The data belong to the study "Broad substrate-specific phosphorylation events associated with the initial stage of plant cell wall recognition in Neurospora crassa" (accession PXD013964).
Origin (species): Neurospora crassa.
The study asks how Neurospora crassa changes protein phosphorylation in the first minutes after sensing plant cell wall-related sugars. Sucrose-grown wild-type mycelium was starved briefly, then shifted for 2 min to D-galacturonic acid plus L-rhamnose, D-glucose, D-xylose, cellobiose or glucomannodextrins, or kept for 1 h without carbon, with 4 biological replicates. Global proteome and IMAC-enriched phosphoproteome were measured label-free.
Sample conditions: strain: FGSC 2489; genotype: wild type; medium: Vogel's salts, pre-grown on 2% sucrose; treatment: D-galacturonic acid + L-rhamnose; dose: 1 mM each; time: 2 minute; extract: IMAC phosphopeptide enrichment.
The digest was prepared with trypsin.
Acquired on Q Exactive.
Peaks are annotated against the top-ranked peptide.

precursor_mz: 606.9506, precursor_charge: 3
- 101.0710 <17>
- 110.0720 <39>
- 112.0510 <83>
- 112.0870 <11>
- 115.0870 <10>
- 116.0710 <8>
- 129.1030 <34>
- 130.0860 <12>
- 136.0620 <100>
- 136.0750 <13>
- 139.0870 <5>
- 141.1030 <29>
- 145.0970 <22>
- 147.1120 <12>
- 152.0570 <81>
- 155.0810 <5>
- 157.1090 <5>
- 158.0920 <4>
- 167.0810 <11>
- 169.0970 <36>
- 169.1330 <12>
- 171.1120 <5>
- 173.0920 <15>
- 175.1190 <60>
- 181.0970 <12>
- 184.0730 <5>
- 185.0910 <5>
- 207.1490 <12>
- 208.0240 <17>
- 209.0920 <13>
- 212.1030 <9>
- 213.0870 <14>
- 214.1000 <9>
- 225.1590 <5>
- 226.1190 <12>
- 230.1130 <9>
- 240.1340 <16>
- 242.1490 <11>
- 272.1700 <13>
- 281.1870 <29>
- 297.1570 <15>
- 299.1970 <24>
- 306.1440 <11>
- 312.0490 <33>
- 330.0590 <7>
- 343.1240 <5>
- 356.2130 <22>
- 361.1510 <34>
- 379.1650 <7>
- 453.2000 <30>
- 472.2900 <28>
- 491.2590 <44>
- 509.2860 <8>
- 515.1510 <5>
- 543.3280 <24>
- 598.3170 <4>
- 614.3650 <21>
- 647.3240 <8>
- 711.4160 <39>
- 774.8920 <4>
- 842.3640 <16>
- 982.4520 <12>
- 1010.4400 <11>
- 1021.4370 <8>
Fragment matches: 112.09 = imm. R-NH3 | 145.10 = a2 | 155.08 = b2-H2O | 157.11 = y1-H2O | 158.09 = y1-NH3 | 173.09 = b2 | 175.12 = y1 | 240.13 = internal APA | 272.17 = y5++ | 356.21 = y7++ | 472.29 = y4 | 543.33 = y5 | 614.37 = y6 | 711.42 = y7 | 774.89 = y15-H3PO4++ | 842.36 = b8-H3PO4
Proposed sequence: TAES(ph)DREAPAPAAPVTR
Certainty: 0.90
Alternatives: none
Mods: phosphorylation on S4 | Calculated monoisotopic mass: 1817.8309 Da | Precursor mass error: -0.5 ppm | Intensity explained: 25% | Organism: Neurospora crassa | Residues whose order the peaks leave open: T1-A2, E3-A10, P14-T16